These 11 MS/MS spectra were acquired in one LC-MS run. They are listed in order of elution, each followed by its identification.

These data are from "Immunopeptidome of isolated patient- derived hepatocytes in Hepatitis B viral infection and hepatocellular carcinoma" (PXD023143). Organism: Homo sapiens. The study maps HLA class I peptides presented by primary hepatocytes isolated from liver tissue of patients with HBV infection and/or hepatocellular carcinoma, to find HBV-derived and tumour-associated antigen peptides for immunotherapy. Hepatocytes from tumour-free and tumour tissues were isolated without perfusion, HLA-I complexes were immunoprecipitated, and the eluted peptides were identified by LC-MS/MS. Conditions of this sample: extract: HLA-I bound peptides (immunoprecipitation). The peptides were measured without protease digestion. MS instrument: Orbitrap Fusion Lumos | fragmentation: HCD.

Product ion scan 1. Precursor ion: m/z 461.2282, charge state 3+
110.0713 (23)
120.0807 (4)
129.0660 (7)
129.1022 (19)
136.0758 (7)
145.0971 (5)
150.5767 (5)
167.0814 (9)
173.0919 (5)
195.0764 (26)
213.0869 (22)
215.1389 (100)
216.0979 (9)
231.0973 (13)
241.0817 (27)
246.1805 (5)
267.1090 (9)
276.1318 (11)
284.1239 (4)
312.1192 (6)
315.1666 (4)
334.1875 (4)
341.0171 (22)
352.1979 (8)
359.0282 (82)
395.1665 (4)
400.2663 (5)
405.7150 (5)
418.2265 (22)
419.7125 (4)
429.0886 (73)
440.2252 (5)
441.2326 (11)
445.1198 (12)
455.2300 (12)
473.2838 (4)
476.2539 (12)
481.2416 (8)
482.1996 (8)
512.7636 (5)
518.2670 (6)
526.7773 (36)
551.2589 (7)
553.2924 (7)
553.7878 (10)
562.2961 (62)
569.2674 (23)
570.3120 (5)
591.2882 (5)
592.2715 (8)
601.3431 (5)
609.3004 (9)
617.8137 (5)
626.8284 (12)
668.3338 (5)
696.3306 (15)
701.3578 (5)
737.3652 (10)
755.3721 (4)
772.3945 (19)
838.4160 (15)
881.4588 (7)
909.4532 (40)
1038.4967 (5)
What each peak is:
y(2) +PV	215.14
y(3) +H	352.20
y(4) +E	481.24
y(5) +Q	609.30
y(6) +S	696.33
y(8)^2+ +RV	476.25
y(9)^2+ +T	526.78
y(10)^2+ +A	562.30
y(3)-H2O	334.19
y(5)-H2O	591.29
y(5)-NH3	592.27
y(9)-NH3^2+	518.27
y(10)-H2O^2+	553.29
y(10)-NH3^2+	553.79
y(11)-H2O^2+	617.81
b(2)-H2O	241.08
b(3)-H2O	312.12
b(5)-H2O	569.27
b(6)-H2O	668.33
b(7)-H2O	755.37
a(2)	231.10
AT-CO internal	145.10
AT internal	173.09
SQ internal	216.10
EH internal	267.11
VSQ internal	315.17
QEH internal	395.17
SQEH internal	482.20
H immonium	110.07
Call: EEATRVSQEHPV [99%]
Share of listed intensity explained: 46%

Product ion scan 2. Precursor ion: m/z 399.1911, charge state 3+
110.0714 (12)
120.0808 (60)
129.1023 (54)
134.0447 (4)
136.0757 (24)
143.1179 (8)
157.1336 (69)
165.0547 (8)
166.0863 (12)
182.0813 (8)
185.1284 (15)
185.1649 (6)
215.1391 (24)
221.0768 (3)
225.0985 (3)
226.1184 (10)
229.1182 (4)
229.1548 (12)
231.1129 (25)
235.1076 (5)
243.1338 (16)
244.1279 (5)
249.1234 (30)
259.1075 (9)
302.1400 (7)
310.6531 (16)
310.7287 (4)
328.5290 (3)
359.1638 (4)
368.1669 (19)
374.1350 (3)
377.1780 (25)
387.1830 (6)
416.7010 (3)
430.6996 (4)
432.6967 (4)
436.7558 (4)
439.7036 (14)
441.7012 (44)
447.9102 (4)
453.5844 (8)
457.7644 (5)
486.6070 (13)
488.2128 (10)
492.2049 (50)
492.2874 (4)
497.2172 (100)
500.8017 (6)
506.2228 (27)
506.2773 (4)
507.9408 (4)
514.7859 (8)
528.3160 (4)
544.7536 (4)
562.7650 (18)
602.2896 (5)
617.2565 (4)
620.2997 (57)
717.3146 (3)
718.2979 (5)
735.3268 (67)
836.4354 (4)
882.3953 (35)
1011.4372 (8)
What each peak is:
y(1) +D	134.04
y(2) +S	221.08
y(3) +R	377.18
y(4) +D	492.20
y(5) +K	620.30
y(5)^2+	310.65
y(6) +D	735.33
y(6)^2+	368.17
y(7) +F	882.40
y(7)^2+	441.70
y(8) +E	1011.44
y(8)^2+	506.22
y(9)^2+ +L	562.77
b(2) +AL	185.13
y(3)-H2O	359.16
y(5)-H2O	602.29
y(5)-NH3^2+	302.14
y(6)-H2O	717.31
y(6)-NH3	718.30
y(7)-H2O^2+	432.70
y(8)-H2O^2+	497.22
a(2)	157.13
LE-CO internal	215.14
LE internal	243.13
DK internal	244.13
F immonium	120.08
Call: ALEFDKDRSD [99%]
Share of listed intensity explained: 66%

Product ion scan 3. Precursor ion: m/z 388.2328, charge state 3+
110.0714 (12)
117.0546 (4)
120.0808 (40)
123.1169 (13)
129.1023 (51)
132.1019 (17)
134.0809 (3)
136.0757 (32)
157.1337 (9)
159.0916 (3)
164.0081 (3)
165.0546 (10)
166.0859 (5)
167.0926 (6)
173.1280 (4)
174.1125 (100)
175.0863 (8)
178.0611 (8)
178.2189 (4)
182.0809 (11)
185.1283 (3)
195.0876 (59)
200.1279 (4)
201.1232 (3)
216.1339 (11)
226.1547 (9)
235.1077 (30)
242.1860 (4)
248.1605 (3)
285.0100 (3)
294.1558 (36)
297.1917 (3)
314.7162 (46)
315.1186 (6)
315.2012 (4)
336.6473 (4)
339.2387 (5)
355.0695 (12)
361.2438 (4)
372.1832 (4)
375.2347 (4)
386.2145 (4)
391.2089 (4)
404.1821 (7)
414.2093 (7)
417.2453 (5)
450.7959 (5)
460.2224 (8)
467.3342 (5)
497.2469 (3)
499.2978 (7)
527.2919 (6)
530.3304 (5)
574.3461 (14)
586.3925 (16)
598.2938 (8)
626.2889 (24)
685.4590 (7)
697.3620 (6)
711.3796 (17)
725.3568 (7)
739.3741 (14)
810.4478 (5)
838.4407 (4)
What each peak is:
y(2) +KT	248.16
y(3) +L	361.24
y(5) +PK	586.39
y(6) +V	685.46
y(8)^2+ +SK	450.80
b(4)-H2O	460.22
a(2)	235.11
F immonium	120.08
Call: DFSKVPKLKT [90%]
Share of listed intensity explained: 14%

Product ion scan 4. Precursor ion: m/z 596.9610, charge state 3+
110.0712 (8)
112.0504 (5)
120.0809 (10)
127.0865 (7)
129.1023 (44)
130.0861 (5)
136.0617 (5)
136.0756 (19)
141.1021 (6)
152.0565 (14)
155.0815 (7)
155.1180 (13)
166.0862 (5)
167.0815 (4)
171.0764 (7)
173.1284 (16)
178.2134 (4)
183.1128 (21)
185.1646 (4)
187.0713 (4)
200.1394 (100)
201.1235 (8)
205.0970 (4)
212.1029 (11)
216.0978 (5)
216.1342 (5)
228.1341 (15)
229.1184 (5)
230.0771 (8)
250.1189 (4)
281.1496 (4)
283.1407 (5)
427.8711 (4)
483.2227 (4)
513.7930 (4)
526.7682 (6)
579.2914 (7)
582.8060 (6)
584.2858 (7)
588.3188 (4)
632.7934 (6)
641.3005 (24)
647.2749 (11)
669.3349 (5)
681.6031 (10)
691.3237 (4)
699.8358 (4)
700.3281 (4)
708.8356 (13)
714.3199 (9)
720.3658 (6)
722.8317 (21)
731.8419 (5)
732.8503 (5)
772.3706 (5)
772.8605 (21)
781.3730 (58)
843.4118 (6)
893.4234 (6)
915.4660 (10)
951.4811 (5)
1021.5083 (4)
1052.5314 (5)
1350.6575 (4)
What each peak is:
y(2) +YV	281.15
y(5) +HDN	647.27
y(7) +FV	893.42
y(8) +K	1021.51
y(11) +NNT	1350.66
y(12)^2+ +N	732.85
y(13)^2+ +P	781.37
b(2) +NL	228.13
y(13)-H2O^2+	772.37
y(13)-NH3^2+	772.86
a(2)	200.14
PN internal	212.10
NT internal	216.10
DN internal	230.08
PNNNTK internal	669.33
H immonium	110.07
F immonium	120.08
Y immonium	136.08
Call: NLPNNNTKFVHDNYV [99%]
Share of listed intensity explained: 44%

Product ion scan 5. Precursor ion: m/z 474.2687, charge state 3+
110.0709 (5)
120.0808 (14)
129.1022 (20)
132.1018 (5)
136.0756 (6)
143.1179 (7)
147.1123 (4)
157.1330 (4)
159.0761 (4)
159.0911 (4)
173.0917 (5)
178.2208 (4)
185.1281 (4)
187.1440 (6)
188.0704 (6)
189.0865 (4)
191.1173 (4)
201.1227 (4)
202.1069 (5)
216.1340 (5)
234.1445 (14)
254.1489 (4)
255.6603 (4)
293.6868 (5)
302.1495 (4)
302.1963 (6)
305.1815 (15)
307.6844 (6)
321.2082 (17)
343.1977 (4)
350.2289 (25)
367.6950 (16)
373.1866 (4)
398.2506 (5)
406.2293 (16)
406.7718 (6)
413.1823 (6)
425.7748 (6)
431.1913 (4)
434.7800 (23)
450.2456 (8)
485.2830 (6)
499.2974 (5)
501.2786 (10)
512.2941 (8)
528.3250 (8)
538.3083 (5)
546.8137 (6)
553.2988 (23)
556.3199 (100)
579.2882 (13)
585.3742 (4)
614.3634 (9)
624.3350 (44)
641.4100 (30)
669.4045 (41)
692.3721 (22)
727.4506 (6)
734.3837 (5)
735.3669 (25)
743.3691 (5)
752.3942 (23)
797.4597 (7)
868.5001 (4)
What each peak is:
y(1) +K	147.11
y(2) +S	234.14
y(3) +A	305.18
y(4) +T	406.23
y(5) +F	553.30
y(6) +A	624.34
y(7) +Q	752.39
b(4)	398.25
b(5) +T	499.30
b(6) +G	556.32
b(7) +I	669.40
b(8) +Q	797.46
b(9) +A	868.50
y(1)-H2O	129.10
y(2)-H2O	216.13
y(7)-H2O	734.38
y(7)-NH3	735.37
y(7)-H2O^2+	367.70
b(4)-NH3^2+	191.12
b(6)-H2O	538.31
a(6)	528.33
a(7)	641.41
AI-CO internal	157.13
TG internal	159.08
TA internal	173.09
AI internal	185.13
AITG internal	343.20
F immonium	120.08
Call: GRAITGIQAFTASK [99%]
Share of listed intensity explained: 63%

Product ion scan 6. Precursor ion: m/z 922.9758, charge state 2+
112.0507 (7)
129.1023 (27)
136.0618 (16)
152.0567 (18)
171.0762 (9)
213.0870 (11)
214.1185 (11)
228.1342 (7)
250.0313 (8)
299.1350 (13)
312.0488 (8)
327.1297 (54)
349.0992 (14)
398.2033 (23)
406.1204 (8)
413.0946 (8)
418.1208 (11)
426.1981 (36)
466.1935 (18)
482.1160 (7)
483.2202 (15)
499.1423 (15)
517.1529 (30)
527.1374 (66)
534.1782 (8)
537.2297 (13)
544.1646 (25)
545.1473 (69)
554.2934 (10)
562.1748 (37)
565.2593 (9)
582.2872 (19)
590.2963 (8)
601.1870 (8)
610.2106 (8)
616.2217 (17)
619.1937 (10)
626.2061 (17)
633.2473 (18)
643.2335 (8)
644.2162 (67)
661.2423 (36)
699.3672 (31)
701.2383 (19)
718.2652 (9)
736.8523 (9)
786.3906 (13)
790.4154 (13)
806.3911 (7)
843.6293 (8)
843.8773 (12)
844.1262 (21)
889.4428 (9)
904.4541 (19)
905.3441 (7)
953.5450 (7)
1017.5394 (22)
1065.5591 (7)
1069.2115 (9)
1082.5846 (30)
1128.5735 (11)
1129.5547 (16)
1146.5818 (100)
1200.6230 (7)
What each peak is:
y(7)	699.37
b(6)	590.30
b(8) +SL	790.42
b(9) +N	904.45
b(10) +L	1017.54
b(11) +E	1146.58
b(14)^2+ +PDN	736.85
b(15)^2+ +V	786.39
b(10)-CH4SO	953.55
b(11)-CH4SO	1082.58
b(11)-H2O	1128.57
b(11)-NH3	1129.55
b(16)-NH3^2+	806.39
PDN internal	327.13
PDNV internal	426.20
PDNVG internal	483.22
PDNVGV internal	582.29
Call: SGLKGM[+15.9949]SLNLEPDNVGVV [90%]
Share of listed intensity explained: 34%

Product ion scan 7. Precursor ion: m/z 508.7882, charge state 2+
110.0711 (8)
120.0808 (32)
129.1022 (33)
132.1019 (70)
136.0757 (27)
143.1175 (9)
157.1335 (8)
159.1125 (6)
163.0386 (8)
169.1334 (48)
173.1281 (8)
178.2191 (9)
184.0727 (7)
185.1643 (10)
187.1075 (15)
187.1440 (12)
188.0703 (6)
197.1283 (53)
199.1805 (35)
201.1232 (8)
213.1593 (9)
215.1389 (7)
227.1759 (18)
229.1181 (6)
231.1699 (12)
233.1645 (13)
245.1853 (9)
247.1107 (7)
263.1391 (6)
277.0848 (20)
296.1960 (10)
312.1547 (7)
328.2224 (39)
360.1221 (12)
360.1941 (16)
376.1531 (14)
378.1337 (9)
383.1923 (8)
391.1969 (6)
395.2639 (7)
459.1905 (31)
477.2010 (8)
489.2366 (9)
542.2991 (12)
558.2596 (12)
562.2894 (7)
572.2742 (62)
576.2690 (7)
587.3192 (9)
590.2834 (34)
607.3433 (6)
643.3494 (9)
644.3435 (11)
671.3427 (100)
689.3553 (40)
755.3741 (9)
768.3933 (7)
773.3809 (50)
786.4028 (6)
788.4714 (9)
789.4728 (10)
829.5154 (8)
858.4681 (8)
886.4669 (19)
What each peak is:
y(1) +L	132.10
y(2) +V	231.17
y(3) +P	328.22
b(2) +IV	213.16
b(3) +M[+15.9949]	360.19
b(4) +E	489.24
b(5) +T	590.28
b(6) +V	689.36
b(7) +P	786.40
b(3)-CH4SO	296.20
b(5)-H2O	572.27
b(6)-H2O	671.34
b(7)-H2O	768.39
a(2)	185.16
a(5)	562.29
M[+15.9949]ET-H2O internal	360.12
VM[+15.9949]E internal	376.15
M[+15.9949]ET internal	378.13
VM[+15.9949]ET internal	477.20
Call: IVM[+15.9949]ETVPVL [98%]
Share of listed intensity explained: 42%

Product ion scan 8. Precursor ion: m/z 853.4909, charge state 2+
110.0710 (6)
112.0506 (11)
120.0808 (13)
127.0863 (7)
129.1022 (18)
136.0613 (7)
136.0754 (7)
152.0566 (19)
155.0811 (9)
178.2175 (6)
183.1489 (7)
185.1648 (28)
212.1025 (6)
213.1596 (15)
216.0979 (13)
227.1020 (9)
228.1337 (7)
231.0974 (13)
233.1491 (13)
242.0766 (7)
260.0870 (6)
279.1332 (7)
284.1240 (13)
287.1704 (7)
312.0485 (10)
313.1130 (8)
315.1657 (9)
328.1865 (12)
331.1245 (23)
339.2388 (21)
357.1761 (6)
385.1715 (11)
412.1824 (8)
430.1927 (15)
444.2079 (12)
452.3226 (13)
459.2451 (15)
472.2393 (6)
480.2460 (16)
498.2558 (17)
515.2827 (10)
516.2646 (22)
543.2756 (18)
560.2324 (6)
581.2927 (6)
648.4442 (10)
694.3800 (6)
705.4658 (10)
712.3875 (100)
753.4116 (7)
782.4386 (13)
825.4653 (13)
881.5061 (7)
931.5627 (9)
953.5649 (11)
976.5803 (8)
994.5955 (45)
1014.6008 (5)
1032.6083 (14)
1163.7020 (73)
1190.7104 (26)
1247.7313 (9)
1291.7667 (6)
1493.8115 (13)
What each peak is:
y(2) +TL	233.15
y(4) +PE	459.25
y(5) +G	516.26
y(7) +PV	712.39
y(8) +I	825.47
y(9) +K	953.56
y(11) +PI	1163.70
y(13) +GA	1291.77
y(15) +DS	1493.81
b(2) +VL	213.16
b(3) +D	328.19
b(5) +SG	472.24
b(6) +A	543.28
b(8) +PI	753.41
b(9) +K	881.51
b(10) +I	994.60
b(12) +PV	1190.71
b(13) +G	1247.73
y(5)-H2O	498.26
y(7)-H2O	694.38
b(10)-H2O	976.58
a(2)	185.16
a(6)	515.28
GP-CO internal	127.09
GP internal	155.08
SGA internal	216.10
PE internal	227.10
ET internal	231.10
DSG-H2O internal	242.08
DSG internal	260.09
GPE internal	284.12
DSGA internal	331.12
PIK internal	339.24
GPET internal	385.17
PIKI internal	452.32
PVGPE internal	480.25
PVGPET internal	581.29
PIKIPV internal	648.44
Call: VLDSGAPIKIPVGPETL [99%]
Share of listed intensity explained: 73%

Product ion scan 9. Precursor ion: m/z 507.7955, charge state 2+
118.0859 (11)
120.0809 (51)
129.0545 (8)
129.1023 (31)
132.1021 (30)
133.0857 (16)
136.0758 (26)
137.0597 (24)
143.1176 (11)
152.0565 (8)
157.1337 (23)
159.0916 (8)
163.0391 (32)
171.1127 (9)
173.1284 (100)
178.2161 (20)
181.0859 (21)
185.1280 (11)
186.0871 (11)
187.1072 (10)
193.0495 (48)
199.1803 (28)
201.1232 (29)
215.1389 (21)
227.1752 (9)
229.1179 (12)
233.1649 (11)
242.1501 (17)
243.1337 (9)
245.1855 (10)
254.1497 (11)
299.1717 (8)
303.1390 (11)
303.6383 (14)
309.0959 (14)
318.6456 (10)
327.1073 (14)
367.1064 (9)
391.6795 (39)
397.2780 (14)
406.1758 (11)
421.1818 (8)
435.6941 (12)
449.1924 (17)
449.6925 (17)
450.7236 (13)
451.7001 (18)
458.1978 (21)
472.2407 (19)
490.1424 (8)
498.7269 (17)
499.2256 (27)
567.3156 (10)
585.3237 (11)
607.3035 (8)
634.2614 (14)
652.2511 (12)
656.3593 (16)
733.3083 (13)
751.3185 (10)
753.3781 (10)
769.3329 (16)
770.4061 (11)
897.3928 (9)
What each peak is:
y(1) +L	132.10
y(2) +L	245.19
b(2) +LQ	242.15
b(4) +TE	472.24
b(5) +I	585.32
b(6) +A	656.36
b(7) +N	770.41
y(2)-H2O	227.18
b(5)-H2O	567.32
b(7)-NH3	753.38
Call: LQTEIANLL [90%]
Share of listed intensity explained: 13%

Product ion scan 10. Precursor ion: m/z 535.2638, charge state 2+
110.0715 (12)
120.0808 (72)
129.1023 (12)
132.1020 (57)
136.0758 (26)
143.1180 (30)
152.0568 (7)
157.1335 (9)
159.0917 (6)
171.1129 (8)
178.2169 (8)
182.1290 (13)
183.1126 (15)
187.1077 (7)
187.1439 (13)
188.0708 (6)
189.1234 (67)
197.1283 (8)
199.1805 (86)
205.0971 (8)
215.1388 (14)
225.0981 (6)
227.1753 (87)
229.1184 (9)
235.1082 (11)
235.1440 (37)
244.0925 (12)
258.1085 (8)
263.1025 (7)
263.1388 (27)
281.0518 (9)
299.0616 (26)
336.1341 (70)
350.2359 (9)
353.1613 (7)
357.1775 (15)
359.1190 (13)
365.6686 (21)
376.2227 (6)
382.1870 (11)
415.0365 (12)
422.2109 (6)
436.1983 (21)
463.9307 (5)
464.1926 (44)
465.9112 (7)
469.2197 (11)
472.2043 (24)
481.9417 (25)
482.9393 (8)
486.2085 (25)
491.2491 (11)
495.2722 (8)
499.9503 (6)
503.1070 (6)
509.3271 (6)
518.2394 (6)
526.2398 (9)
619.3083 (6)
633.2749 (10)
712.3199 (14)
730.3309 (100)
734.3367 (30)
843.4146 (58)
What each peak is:
y(1) +L	132.10
y(2) +G	189.12
b(2) +YV	263.14
b(3) +L	376.22
b(4) +D	491.25
b(5) +Q	619.31
b(6) +D	734.34
y(2)-H2O	171.11
a(2)	235.14
LDQ internal	357.18
DQD internal	359.12
LDQD internal	472.20
F immonium	120.08
Y immonium	136.08
Call: YVLDQDFGL [99%]
Share of listed intensity explained: 30%

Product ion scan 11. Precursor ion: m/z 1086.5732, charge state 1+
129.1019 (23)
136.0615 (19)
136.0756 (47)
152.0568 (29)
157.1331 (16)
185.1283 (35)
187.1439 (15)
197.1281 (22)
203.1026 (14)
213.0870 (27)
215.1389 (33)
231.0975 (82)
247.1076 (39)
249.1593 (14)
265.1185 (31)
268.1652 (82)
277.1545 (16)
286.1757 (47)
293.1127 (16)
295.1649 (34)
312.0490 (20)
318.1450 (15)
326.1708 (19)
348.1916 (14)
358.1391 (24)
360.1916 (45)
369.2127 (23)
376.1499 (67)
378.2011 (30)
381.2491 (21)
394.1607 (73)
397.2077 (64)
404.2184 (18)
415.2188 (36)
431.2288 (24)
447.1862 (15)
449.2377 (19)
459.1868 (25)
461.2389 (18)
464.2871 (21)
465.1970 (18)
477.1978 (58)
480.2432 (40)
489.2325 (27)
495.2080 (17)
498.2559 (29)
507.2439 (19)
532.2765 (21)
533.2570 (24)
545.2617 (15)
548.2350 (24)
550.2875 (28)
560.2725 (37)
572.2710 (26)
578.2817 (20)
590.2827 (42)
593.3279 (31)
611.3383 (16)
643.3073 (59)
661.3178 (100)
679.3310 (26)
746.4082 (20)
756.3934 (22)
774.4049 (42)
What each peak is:
y(2) +YL	295.16
b(2) +AL	185.13
b(3) +T	286.18
b(4) +E	415.22
b(5) +Y	578.28
b(6) +T	679.33
y(2)-H2O	277.15
b(4)-H2O	397.21
b(5)-H2O	560.27
b(6)-H2O	661.32
b(7)-H2O	774.40
a(2)	157.13
a(5)	550.29
YTL-H2O internal	360.19
TEY-H2O internal	376.15
YTL internal	378.20
TEY internal	394.16
TEYT internal	495.21
LTEY internal	507.24
Y immonium	136.08
Call: ALTEYTLYL [99%]
Share of listed intensity explained: 40%